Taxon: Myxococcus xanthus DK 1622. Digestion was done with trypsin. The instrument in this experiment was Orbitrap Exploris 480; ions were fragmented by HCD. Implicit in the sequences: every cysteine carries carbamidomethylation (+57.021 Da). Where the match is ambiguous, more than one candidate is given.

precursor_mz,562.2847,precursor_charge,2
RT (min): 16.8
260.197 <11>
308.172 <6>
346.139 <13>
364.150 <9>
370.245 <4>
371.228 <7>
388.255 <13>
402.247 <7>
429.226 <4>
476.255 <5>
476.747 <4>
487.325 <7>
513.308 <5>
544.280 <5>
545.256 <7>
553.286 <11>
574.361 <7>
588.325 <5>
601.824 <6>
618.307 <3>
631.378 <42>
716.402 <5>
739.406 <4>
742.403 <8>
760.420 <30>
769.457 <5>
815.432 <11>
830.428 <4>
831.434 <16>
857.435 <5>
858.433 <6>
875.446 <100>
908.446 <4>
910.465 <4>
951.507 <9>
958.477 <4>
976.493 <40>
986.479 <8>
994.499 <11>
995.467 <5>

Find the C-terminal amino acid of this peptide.
Lysine [K].

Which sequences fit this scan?
FTDEGSVQLK
Confidence in the match: high, 99%

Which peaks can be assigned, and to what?
260.197 = y2, 388.255 = y3, 487.325 = y4, 574.361 = y5, 631.378 = y6, 760.420 = y7, 875.446 = y8, 976.493 = y9, 364.150 = b3, 370.245 = y3-H2O, 371.228 = y3-NH3, 742.403 = y7-H2O, 857.435 = y8-H2O, 429.226 = y8-H2O++, 958.477 = y9-H2O, 346.139 = b3-H2O

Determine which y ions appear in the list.
y2, y3, y4, y5, y6, y7, y8 and y9.

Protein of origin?
histidine kinase (MXAN_6735, Q1CXM1), residues 1907 to 1916.